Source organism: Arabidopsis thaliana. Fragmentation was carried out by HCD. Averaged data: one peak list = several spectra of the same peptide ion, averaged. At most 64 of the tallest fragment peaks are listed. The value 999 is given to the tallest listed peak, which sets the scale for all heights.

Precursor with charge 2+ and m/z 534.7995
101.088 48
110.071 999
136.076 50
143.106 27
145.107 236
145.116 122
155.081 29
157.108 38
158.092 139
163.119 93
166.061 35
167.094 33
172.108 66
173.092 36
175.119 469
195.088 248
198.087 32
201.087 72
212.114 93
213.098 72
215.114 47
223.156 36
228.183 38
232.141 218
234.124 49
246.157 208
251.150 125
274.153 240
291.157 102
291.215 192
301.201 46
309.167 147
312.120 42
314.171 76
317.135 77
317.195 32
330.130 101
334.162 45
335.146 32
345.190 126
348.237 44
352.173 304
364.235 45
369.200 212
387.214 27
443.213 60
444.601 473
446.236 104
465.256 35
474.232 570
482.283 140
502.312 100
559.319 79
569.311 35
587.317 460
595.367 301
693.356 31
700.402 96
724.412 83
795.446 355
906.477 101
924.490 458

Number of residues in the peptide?
A total of 8 residues.

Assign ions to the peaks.
y1 +R 175.119, y2 +G 232.141, y3 +H 369.200, y4 +I 482.283, y5 +L 595.367, y6 +E 724.412, y7 +A 795.446, b1 +[iTRAQ4plex]-E 274.153, b2 +A 345.190, b3 +E 474.232, b4 +L 587.317, b5 +I 700.402, y1-H2O 157.108, y1-NH3 158.092, y2-NH3 215.114, y3-NH3 352.173, y4-NH3 465.256, b4-H2O 569.311, a1 246.157, a2 317.195, a3 446.236, a4 559.319, internal HG-CO 167.094, internal AE-CO 173.092, internal HG 195.088, internal AE 201.087, internal IH-CO 223.156, internal IH 251.150, internal AEL 314.171, internal LIH 364.235, Imm-H 110.071, intact tag 145.107

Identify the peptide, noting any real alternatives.
1. [iTRAQ4plex]-EAELIHGR [0.99]

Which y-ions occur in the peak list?
y1, y2, y3, y4, y5, y6 and y7.